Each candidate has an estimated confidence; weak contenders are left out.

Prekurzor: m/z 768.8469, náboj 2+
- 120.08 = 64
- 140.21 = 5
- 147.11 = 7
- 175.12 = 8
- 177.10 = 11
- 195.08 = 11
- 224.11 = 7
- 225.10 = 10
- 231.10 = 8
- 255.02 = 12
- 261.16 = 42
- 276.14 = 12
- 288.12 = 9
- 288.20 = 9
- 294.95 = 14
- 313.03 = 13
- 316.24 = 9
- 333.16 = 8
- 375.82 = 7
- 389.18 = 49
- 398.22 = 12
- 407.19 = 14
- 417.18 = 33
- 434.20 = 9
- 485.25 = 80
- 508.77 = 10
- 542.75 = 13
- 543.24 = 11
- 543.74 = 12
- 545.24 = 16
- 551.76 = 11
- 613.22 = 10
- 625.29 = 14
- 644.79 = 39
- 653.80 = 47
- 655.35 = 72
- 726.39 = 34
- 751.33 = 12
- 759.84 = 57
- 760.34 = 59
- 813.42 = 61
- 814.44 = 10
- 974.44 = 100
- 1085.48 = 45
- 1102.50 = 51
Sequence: ETGFQ(deam)C(cam)SAGISHNK
Estimated confidence: 99%
Alternative assignments: -
Error: +7.7 ppm
Matched intensity: 69%
From protein: DNA polymerase eta (POLH, Q9Y253)
Residues: 207-220
Species: Homo sapiens
Residues the ladder does not order: E1-T2, Q5-C6, G9-I10
Peak assignments:
- y4, 485.25
- y6, 655.35
- imm. F, 120.08
- y8, 813.42
- precursor-H2O^2+ M+1, 760.34
- precursor-H2O^2+, 759.84
- y10, 1102.50
- y12^2+, 653.80
- y10-NH3, 1085.48
- y2, 261.16
- y12-H2O^2+, 644.79
- y7, 726.39
- b4-H2O, 417.18
- y11^2+, 625.29
- y10-H2O^2+, 542.75
- y3, 398.22
- y10-NH3^2+ M+1, 543.74
- y10^2+, 551.76
- y10-NH3^2+, 543.24
- int(SH), 225.10
- b3, 288.12
- b2, 231.10
- y1, 147.11

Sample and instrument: Sample from Homo sapiens. The sample was digested using trypsin. The peptide ions were fragmented by HCD.